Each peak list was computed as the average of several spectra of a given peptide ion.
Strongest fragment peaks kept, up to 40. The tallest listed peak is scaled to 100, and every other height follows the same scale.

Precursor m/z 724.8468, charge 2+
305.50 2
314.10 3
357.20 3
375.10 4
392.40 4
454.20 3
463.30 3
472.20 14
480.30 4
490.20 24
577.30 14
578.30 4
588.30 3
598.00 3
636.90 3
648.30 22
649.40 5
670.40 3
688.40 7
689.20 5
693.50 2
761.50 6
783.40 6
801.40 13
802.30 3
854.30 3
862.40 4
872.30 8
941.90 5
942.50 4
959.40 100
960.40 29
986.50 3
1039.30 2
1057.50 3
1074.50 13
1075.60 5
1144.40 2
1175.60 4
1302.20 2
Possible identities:
1. ASDTDPTLANASSAK - 99%
Molecular formula: C58H97N17O26
Calculated mass: 1447.6791 Da
Bonds covered: 10 of 14
Stretches of unproven order: A1-D3, S13-K15
Peaks accounted for: 357.20 (b4-18); 392.40 (y4); 463.30 (y5); 472.20 (b5-18); 480.30 (y10^2); 490.20 (b5); 577.30 (y6); 578.30 (y6+i); 588.30 (y12^2); 648.30 (y7); 649.40 (y7+i); 670.40 (b7-18); 688.40 (b7); 761.50 (y8); 783.40 (b8-18); 801.40 (b8); 802.30 (b8+i); 854.30 (b9-18); 862.40 (y9); 872.30 (b9); 942.50 (y10-17); 959.40 (y10); 960.40 (y10+i); 986.50 (b10); 1074.50 (y11); 1075.60 (y11+i); 1144.40 (b12); 1175.60 (y12)

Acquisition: Taxon: Schizosaccharomyces pombe. Spectra were acquired by CID fragmentation. Low-resolution MS/MS; allow 0.5 m/z on fragment masses.